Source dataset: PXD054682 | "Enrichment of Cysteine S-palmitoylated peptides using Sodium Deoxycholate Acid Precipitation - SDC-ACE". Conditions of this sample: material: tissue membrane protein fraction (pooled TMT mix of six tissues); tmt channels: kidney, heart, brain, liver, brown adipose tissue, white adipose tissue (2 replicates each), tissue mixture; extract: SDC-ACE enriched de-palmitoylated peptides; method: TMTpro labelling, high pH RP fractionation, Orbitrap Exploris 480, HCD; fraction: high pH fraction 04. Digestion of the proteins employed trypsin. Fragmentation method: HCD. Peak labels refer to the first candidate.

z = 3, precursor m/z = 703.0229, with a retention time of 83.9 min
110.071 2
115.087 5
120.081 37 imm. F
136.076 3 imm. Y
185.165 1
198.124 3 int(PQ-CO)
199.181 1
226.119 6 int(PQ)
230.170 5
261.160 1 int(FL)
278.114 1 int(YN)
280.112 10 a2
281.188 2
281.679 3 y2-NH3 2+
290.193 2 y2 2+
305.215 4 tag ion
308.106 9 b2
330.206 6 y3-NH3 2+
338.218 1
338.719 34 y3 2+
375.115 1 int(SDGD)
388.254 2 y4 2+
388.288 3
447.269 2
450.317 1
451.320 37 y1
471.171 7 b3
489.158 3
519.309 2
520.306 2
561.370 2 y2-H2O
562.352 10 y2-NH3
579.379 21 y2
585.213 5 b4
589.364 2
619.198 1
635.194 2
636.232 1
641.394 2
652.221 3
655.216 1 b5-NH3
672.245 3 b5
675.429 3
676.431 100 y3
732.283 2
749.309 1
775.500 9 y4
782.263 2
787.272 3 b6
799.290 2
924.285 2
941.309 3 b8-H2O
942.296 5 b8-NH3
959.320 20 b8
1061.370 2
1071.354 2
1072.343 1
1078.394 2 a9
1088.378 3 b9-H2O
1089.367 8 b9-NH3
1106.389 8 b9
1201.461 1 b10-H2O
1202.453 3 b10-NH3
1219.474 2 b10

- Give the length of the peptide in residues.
  15 residues in total.

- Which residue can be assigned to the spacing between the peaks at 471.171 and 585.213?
  The spacing comes out at 114.042. That corresponds to asparagine (N), residue mass 114.043.

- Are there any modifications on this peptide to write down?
  Affirmative: carbamidomethylation on C1 and a TMTpro tag on K15.

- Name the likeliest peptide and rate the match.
  C[Carbamidomethyl]FYNSDGDFLIVPQK[TMTpro], firm

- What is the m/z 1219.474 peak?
  It is b10 at m/z 1219.474: the first 10 residues (CFYNSDGDFL), charge 1+.

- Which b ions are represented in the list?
  b2, b3, b4, b5, b6, b8, b9 and b10.